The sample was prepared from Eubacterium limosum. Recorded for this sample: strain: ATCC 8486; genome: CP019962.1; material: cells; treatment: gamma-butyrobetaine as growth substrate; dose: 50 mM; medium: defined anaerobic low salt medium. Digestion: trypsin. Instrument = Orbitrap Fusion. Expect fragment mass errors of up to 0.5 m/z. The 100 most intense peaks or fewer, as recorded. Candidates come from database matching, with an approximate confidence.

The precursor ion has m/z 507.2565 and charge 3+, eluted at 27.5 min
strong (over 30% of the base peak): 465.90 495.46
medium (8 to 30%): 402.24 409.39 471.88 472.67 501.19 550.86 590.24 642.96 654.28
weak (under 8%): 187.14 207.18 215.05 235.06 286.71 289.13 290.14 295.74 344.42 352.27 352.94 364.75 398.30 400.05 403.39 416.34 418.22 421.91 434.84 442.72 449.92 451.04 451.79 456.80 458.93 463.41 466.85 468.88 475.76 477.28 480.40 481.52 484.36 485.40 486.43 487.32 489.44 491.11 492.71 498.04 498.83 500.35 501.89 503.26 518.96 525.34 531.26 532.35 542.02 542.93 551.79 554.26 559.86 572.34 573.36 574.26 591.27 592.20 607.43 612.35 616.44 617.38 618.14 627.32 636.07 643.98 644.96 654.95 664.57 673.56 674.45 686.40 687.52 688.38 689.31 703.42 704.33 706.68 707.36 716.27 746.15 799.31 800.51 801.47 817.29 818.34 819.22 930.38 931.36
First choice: AC[Carbamidomethyl]DALGTGAISTINR
ID confidence: secure, 99%
Modifications: carbamidomethylation on C2
Theoretical neutral mass: 1518.7460 Da
Share of listed intensity explained: 54%
Cleavages seen: 7 of 14
Neutral mass: 1518.748 Da
Assignments: y2 = 289.13, y3 = 402.24, y4 = 503.26, y5 = 590.24, y5++ = 295.74, y6 = 703.42, y6++ = 352.27, y10++ = 495.46, y13++ = 644.96, b5 = 531.26, b9 = 817.29, b9++ = 409.39, b10++ = 465.90, b12++ = 559.86, b13++ = 616.44, y5-H2O = 572.34, b12-H2O++ = 550.86, parent-H2O+++ = 501.19, y3 isotope = 403.39, b5 isotope = 532.35, y5 isotope = 591.27, y6 isotope = 704.33, b9 isotope = 818.34